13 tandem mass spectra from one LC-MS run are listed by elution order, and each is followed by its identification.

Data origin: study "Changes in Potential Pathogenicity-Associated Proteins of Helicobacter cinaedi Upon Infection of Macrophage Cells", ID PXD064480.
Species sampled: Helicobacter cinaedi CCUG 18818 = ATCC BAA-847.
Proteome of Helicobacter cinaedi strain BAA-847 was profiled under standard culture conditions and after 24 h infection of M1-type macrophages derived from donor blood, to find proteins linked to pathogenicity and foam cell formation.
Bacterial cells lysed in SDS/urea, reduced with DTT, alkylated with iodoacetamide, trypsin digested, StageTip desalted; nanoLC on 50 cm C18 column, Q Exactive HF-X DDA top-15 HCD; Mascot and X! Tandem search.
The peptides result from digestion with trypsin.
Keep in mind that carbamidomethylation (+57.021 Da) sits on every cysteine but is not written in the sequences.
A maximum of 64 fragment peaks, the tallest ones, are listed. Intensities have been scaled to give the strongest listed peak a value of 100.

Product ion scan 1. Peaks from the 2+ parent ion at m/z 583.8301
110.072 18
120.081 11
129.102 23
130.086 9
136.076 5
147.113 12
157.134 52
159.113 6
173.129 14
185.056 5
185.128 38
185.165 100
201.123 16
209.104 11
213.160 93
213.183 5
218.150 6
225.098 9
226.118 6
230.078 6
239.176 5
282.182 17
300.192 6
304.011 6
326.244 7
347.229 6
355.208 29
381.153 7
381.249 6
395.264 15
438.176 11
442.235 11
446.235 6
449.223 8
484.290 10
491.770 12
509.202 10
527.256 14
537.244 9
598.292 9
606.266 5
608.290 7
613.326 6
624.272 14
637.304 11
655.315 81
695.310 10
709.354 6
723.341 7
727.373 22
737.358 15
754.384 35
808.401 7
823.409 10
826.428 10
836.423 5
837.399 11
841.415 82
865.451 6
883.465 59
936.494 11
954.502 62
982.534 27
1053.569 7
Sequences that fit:
1) IVISVGAGDHAK | confident, 99%
Fragment ions: 110.072 = immonium H; 129.102 = y1-18; 130.086 = y1-17; 147.113 = y1; 185.165 = a2; 201.123 = y2-17; 209.104 = internal HA; 213.160 = b2; 218.150 = y2; 282.182 = internal VIS-18; 300.192 = internal VIS; 326.244 = b3; 355.208 = y3; 381.153 = internal AGDH; 395.264 = b4-18; 527.256 = y5; 598.292 = y6; 637.304 = y7-18; 655.315 = y7; 737.358 = y8-17; 754.384 = y8; 823.409 = y9-18; 841.415 = y9; 936.494 = y10-18; 954.502 = y10; 1053.569 = y11

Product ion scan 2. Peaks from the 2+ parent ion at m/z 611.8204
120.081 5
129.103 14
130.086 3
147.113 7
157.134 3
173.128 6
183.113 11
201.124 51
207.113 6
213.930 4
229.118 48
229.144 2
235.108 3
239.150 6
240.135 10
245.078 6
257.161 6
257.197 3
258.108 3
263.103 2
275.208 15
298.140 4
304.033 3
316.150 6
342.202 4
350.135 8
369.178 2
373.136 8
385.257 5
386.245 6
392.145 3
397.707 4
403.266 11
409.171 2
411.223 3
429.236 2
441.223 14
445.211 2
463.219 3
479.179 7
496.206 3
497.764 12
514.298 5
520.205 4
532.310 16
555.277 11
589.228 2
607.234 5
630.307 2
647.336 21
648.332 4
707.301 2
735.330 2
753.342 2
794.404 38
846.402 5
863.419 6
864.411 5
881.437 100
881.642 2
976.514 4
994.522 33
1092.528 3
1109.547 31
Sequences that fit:
1) IDISFDEQKK | confident, 99%
Fragment ions: 120.081 = immonium F; 129.103 = y1-18; 130.086 = y1-17; 147.113 = y1; 201.124 = a2; 207.113 = internal SF-28; 229.118 = b2; 235.108 = internal SF; 245.078 = internal DE; 257.161 = internal QK; 257.197 = y2-18; 258.108 = internal EQ; 263.103 = internal FD; 275.208 = y2; 298.140 = internal DIS-18; 316.150 = internal DIS; 342.202 = b3; 350.135 = internal SFD; 373.136 = internal DEQ; 385.257 = y3-18; 392.145 = internal FDE; 397.707 = y6^2; 403.266 = y3; 411.223 = b4-18; 429.236 = b4; 441.223 = y7^2; 463.219 = internal DISF; 479.179 = internal SFDE; 497.764 = y8^2; 514.298 = y4-18; 520.205 = internal FDEQ; 532.310 = y4; 555.277 = y9^2; 630.307 = y5-17; 647.336 = y5; 794.404 = y6; 863.419 = y7-18; 864.411 = y7-17; 881.437 = y7; 976.514 = y8-18; 994.522 = y8; 1092.528 = y9-17; 1109.547 = y9

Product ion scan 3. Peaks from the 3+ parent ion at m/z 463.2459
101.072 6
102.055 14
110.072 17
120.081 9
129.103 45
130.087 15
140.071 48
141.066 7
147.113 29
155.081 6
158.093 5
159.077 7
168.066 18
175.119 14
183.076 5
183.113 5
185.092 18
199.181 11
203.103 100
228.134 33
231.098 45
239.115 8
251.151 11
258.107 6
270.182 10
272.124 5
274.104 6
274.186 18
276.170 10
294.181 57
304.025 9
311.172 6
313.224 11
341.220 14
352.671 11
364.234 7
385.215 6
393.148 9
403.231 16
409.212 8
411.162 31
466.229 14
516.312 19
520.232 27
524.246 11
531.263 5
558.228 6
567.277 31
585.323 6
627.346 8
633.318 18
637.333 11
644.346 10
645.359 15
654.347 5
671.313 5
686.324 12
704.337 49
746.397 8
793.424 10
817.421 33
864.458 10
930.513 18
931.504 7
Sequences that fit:
1) TEAGVIIHTGDFK | confident, 99%
Fragment ions: 102.055 = immonium E; 110.072 = immonium H; 120.081 = immonium F; 129.103 = y1-18; 130.087 = y1-17; 141.066 = internal TG-18; 147.113 = y1; 159.077 = internal TG; 203.103 = a2; 228.134 = internal AGV; 231.098 = b2; 239.115 = internal HT; 251.151 = internal IH; 258.107 = internal EAG; 270.182 = internal GVI; 274.104 = internal TGD; 276.170 = y2-18; 294.181 = y2; 341.220 = internal AGVI; 352.671 = y6^2; 364.234 = internal IIH; 409.212 = y3; 411.162 = internal HTGD; 466.229 = y4; 567.277 = y5; 686.324 = y6-18; 704.337 = y6; 817.421 = y7; 930.513 = y8

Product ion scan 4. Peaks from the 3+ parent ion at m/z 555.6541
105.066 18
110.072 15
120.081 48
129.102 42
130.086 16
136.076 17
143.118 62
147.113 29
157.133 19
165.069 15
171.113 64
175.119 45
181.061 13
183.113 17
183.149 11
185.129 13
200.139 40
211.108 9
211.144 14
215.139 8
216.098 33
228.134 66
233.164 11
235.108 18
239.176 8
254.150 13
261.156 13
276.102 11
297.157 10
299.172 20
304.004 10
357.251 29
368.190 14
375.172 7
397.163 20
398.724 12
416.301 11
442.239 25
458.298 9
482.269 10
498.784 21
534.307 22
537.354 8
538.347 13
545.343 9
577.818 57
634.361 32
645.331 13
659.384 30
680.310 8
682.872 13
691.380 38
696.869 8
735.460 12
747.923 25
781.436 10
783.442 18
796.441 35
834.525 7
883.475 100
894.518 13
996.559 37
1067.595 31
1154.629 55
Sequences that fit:
1) VALNLSAISHNELKR | confident, 99%
Fragment ions: 110.072 = immonium H; 143.118 = a2; 157.133 = internal AL-28; 171.113 = b2; 175.119 = y1; 185.129 = internal AL; 200.139 = y3-17^2; 228.134 = internal LN; 299.172 = internal ALN; 398.724 = y6^2; 416.301 = y3; 442.239 = y7^2; 498.784 = y8^2; 534.307 = y9^2; 545.343 = y4; 577.818 = y10^2; 634.361 = y11^2; 659.384 = y5; 682.872 = y12-17^2; 691.380 = y12^2; 747.923 = y13^2; 783.442 = y14^2; 796.441 = y6; 883.475 = y7; 996.559 = y8; 1067.595 = y9; 1154.629 = y10

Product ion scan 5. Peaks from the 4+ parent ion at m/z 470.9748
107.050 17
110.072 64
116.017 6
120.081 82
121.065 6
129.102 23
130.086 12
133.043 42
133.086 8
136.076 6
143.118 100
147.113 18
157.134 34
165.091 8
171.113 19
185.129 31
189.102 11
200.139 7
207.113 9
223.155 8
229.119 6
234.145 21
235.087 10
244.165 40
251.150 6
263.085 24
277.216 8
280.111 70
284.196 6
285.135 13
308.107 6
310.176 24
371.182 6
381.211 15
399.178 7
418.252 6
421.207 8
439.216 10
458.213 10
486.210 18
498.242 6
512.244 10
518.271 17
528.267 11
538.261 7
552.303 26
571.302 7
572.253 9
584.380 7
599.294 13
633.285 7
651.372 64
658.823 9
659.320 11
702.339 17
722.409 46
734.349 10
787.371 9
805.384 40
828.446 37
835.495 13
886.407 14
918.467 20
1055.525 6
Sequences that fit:
1) AVCFSGGFHIATDHFSK | confident, 99%
Fragment ions: 110.072 = immonium H; 120.081 = immonium F; 129.102 = y1-18; 130.086 = y1-17; 133.043 = immonium C(cam); 143.118 = a2; 147.113 = y1; 171.113 = b2; 234.145 = y2; 381.211 = y3; 399.178 = internal GGFH; 518.271 = y4; 528.267 = y9^2; 658.823 = y12^2; 659.320 = y12^2 iso1; 702.339 = y13^2; 734.349 = y6; 787.371 = y7-18; 805.384 = y7; 918.467 = y8; 1055.525 = y9

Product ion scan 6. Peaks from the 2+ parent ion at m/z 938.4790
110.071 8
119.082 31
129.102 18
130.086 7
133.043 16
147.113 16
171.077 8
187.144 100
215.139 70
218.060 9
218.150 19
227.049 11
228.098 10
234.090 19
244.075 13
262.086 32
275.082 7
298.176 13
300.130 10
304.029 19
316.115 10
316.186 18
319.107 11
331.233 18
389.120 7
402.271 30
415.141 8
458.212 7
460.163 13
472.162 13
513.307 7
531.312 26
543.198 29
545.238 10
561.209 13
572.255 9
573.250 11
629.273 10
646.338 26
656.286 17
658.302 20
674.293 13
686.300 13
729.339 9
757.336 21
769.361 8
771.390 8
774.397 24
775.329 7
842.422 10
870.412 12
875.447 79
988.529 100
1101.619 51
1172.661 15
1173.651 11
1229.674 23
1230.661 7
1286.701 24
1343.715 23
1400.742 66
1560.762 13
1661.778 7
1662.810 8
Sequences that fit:
1) TITCGGGGAILTQDEALAK | confident, 99%
Fragment ions: 129.102 = y1-18; 130.086 = y1-17; 133.043 = immonium C(cam); 147.113 = y1; 187.144 = a2; 215.139 = b2; 218.060 = internal CG; 218.150 = y2; 234.090 = internal TC-28; 244.075 = internal TC-18; 262.086 = internal TC; 275.082 = internal CGG; 298.176 = b3-18; 316.115 = internal DEA; 316.186 = b3; 319.107 = internal TCG; 331.233 = y3; 402.271 = y4; 458.212 = b4-18; 513.307 = y5-18; 531.312 = y5; 572.255 = b6-18; 629.273 = b7-18; 646.338 = y6; 757.336 = b9-18; 774.397 = y7; 870.412 = b10-18; 875.447 = y8; 988.529 = y9; 1101.619 = y10; 1172.661 = y11; 1229.674 = y12; 1286.701 = y13; 1343.715 = y14; 1400.742 = y15; 1560.762 = y16

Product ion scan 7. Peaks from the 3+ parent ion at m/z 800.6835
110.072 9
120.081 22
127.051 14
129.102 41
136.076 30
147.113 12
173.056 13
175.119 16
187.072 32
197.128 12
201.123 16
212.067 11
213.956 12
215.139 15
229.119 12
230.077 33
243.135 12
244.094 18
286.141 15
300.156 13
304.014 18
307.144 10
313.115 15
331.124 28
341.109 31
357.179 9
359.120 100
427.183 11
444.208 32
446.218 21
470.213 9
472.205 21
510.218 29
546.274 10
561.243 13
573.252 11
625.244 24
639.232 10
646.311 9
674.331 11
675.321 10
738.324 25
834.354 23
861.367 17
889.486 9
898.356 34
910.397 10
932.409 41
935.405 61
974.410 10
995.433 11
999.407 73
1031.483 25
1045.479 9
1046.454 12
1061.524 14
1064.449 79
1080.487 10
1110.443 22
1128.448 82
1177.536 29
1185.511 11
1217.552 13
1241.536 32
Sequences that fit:
1) SDKFISGDYGDIQEM(ox)VEYCK | fairly confident, 90%
Fragment ions: 120.081 = immonium F; 129.102 = y1-18; 136.076 = immonium Y; 147.113 = y1; 307.144 = y2; 470.213 = y3; 910.397 = y7-64; 974.410 = y7; 995.433 = b9-18; 1185.511 = b11

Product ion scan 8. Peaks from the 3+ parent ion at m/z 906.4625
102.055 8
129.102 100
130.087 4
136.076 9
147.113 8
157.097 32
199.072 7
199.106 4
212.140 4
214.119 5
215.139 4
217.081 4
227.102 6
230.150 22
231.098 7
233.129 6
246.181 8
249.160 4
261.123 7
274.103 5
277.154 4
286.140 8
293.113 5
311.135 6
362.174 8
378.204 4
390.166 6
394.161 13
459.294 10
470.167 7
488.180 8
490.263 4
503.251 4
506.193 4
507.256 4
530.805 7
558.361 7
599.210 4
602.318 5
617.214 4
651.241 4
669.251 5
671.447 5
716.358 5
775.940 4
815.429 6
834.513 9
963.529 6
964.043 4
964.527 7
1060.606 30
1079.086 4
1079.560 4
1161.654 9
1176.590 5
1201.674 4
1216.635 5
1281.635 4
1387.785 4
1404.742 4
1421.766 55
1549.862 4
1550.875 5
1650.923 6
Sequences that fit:
1) GVESGMTEYITKPYTPEYLVNVVK | confident, 99%
Fragment ions: 102.055 = immonium E; 129.102 = a2; 130.087 = y1-17; 136.076 = immonium Y; 147.113 = y1; 157.097 = b2; 199.072 = internal ES-18; 199.106 = internal TP; 214.119 = internal VN; 215.139 = internal IT; 217.081 = internal ES; 227.102 = internal PE; 230.150 = y4^2; 231.098 = internal TE; 233.129 = internal PY-28; 246.181 = y2; 249.160 = internal YI-28; 261.123 = internal PY; 274.103 = internal ESG; 277.154 = internal YI; 286.140 = b3; 293.113 = internal EY; 362.174 = internal PYT; 378.204 = internal YIT; 390.166 = internal PEY; 394.161 = internal TEY; 459.294 = y4; 490.263 = internal TKPY; 503.251 = internal PEYL; 530.805 = y9^2; 558.361 = y5; 602.318 = internal PEYLV; 671.447 = y6; 716.358 = internal PEYLVN; 834.513 = y7; 964.043 = y16^2; 1060.606 = y9; 1079.086 = y18^2; 1161.654 = y10; 1216.635 = y21^2; 1404.742 = y12-17; 1421.766 = y12; 1549.862 = y13; 1550.875 = y13 iso1; 1650.923 = y14

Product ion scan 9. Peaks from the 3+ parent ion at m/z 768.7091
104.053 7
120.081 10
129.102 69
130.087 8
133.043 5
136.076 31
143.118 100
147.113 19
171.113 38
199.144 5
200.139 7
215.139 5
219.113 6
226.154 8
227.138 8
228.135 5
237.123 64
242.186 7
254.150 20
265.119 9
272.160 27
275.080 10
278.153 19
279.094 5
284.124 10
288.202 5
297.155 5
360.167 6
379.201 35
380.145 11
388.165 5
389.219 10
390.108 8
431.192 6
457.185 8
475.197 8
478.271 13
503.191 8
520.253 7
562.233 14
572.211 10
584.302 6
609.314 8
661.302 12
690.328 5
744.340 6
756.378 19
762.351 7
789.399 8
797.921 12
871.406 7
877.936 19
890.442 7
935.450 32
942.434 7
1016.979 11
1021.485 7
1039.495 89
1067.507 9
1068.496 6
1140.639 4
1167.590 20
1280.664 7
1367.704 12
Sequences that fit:
1) GLTYDCGGLSLKPADFMVTMK | confident, 99%
Fragment ions: 104.053 = immonium M; 120.081 = immonium F; 129.102 = y1-18; 130.087 = y1-17; 133.043 = immonium C(cam); 136.076 = immonium Y; 143.118 = a2; 147.113 = y1; 171.113 = b2; 215.139 = internal LT; 226.154 = internal KP; 228.135 = internal GGL; 237.123 = internal TY-28; 242.186 = internal LK; 254.150 = b3-18; 265.119 = internal TY; 272.160 = b3; 275.080 = internal CGG; 278.153 = y2; 284.124 = internal PAD; 379.201 = y3; 380.145 = internal TYD; 388.165 = internal CGGL; 390.108 = internal DCGG; 431.192 = internal PADF; 478.271 = y4; 520.253 = y9^2; 562.233 = internal PADFM; 584.302 = y10^2; 609.314 = y5; 661.302 = internal PADFMV; 756.378 = y6; 789.399 = y15-17^2; 797.921 = y15^2; 871.406 = y7; 877.936 = y16^2; 935.450 = y17^2; 942.434 = y8; 1016.979 = y18^2; 1021.485 = y9-18; 1039.495 = y9; 1067.507 = y19^2; 1167.590 = y10; 1280.664 = y11; 1367.704 = y12

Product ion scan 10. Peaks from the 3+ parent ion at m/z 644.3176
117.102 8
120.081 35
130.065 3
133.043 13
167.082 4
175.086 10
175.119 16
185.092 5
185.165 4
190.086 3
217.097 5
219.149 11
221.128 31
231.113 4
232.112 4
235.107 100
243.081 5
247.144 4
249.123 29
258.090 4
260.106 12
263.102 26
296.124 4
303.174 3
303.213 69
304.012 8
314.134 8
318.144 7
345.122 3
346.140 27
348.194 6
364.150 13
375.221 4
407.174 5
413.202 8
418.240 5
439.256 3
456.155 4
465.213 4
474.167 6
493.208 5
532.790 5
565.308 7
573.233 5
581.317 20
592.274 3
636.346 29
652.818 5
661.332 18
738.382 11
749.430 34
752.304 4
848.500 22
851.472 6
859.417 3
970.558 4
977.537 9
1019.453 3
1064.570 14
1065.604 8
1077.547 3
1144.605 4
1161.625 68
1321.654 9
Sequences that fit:
1) DFTFVCPSEVIAFDKR | confident, 99%
Fragment ions: 120.081 = immonium F; 133.043 = immonium C(cam); 167.082 = internal PS-18; 175.119 = y1; 185.092 = internal PS; 219.149 = internal FV-28; 221.128 = internal FT-28; 231.113 = internal FT-18; 232.112 = internal VC-28; 235.107 = a2; 247.144 = internal FV; 249.123 = internal FT; 258.090 = internal CP; 260.106 = internal VC; 263.102 = b2; 296.124 = internal PSE-18; 303.213 = y2; 314.134 = internal PSE; 345.122 = internal CPS; 346.140 = b3-18; 348.194 = internal TFV; 364.150 = b3; 375.221 = y6^2; 407.174 = internal FVC; 413.202 = internal PSEV; 418.240 = y3; 474.167 = internal CPSE; 493.208 = b4-18; 532.790 = y9^2; 565.308 = y4; 581.317 = y10^2; 592.274 = b5-18; 636.346 = y5; 652.818 = y11-17^2; 661.332 = y11^2; 749.430 = y6; 752.304 = b6-18; 848.500 = y7; 977.537 = y8; 1064.570 = y9; 1144.605 = y10-17; 1161.625 = y10; 1321.654 = y11

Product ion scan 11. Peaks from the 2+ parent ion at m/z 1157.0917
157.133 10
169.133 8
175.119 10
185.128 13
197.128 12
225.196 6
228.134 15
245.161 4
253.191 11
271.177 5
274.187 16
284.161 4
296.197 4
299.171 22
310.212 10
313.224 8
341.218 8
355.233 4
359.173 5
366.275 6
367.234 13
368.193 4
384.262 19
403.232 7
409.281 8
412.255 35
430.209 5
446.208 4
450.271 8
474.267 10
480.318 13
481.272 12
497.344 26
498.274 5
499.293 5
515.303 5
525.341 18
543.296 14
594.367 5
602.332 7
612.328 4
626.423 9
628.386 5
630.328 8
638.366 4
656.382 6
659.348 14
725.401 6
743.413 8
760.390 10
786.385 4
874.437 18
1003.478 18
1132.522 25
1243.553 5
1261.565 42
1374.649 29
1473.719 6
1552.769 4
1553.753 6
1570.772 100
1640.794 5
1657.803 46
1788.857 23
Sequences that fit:
1) ALLGGLMSPVIEEENTGQAEVR | confident, 99%
Fragment ions: 157.133 = a2; 169.133 = internal PV-28; 175.119 = y1; 185.128 = b2; 197.128 = internal PV; 228.134 = internal LGG; 274.187 = y2; 284.161 = internal SPV; 310.212 = internal PVI; 341.218 = internal LLGG; 355.233 = b4; 359.173 = internal GGLM; 384.262 = a5; 403.232 = y3; 412.255 = b5; 474.267 = y4; 497.344 = a6; 525.341 = b6; 628.386 = a7; 638.366 = b7-18; 656.382 = b7; 659.348 = y6; 725.401 = b8-18; 743.413 = b8; 760.390 = y7; 874.437 = y8; 1003.478 = y9; 1132.522 = y10; 1243.553 = y11-18; 1261.565 = y11; 1374.649 = y12; 1473.719 = y13; 1552.769 = y14-18; 1553.753 = y14-17; 1570.772 = y14; 1657.803 = y15; 1788.857 = y16

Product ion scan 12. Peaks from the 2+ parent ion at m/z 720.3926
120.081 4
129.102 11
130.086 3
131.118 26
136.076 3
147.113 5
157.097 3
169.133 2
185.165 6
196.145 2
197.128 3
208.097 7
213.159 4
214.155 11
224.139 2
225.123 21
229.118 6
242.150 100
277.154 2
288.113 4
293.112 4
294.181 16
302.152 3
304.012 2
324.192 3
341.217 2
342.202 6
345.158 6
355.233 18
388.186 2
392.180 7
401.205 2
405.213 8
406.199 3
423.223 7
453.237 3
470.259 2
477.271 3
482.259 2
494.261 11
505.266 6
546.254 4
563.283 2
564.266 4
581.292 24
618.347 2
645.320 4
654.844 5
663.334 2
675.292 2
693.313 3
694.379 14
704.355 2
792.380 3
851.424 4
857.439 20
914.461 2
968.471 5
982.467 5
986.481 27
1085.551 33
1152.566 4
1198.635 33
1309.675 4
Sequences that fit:
1) IQIVEYLSAEFK | confident, 99%
Fragment ions: 120.081 = immonium F; 129.102 = y1-18; 130.086 = y1-17; 136.076 = immonium Y; 147.113 = y1; 185.165 = internal IV-28; 213.159 = internal IV; 214.155 = a2; 224.139 = b2-18; 225.123 = b2-17; 229.118 = internal VE; 242.150 = b2; 277.154 = y2-17; 293.112 = internal EY; 294.181 = y2; 324.192 = internal IVE-18; 341.217 = internal QIV; 342.202 = internal IVE; 355.233 = b3; 392.180 = internal VEY; 401.205 = internal LSAE; 405.213 = y3-18; 406.199 = y3-17; 423.223 = y3; 470.259 = internal QIVE; 494.261 = y4; 505.266 = internal IVEY; 563.283 = y5-18; 564.266 = y5-17; 581.292 = y5; 654.844 = y11-18^2; 694.379 = y6; 857.439 = y7; 968.471 = y8-18; 986.481 = y8; 1085.551 = y9; 1198.635 = y10; 1309.675 = y11-17

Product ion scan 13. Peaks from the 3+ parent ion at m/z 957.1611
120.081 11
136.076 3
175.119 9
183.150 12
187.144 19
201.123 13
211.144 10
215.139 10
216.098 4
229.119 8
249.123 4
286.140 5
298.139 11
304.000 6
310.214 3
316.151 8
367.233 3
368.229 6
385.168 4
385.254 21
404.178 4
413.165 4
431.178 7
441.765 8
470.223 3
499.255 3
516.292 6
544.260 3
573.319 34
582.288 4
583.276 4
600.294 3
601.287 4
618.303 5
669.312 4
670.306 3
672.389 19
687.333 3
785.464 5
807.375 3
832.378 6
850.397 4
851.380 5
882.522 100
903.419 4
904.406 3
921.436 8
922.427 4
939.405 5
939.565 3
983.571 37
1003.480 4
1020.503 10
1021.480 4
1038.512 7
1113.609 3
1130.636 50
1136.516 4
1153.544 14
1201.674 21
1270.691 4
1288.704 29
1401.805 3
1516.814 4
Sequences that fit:
1) TLSTNTSYAVDLSDLSAFTPLVGMPIR | confident, 99%
Fragment ions: 120.081 = immonium F; 136.076 = immonium Y; 175.119 = y1; 183.150 = internal PL-28; 187.144 = a2; 201.123 = internal LS; 211.144 = internal PL; 215.139 = b2; 216.098 = internal TN; 229.119 = internal DL; 249.123 = internal FT; 286.140 = internal AVD; 298.139 = internal DLS-18; 310.214 = internal PLV; 316.151 = internal DLS; 367.233 = internal PLVG; 368.229 = y3-17; 385.254 = y3; 404.178 = internal STNT; 431.178 = internal DLSD; 441.765 = y8^2; 499.255 = b5-18; 516.292 = y4; 573.319 = y5; 600.294 = b6-18; 601.287 = b6-17; 618.303 = b6; 672.389 = y6; 687.333 = b7-18; 785.464 = y7; 850.397 = b8-18; 851.380 = b8-17; 882.522 = y8; 921.436 = b9-18; 922.427 = b9-17; 983.571 = y9; 1020.503 = b10-18; 1021.480 = b10-17; 1038.512 = b10; 1113.609 = y10-17; 1130.636 = y10; 1136.516 = b11-17; 1153.544 = b11; 1201.674 = y11; 1270.691 = y12-18; 1288.704 = y12; 1401.805 = y13; 1516.814 = y14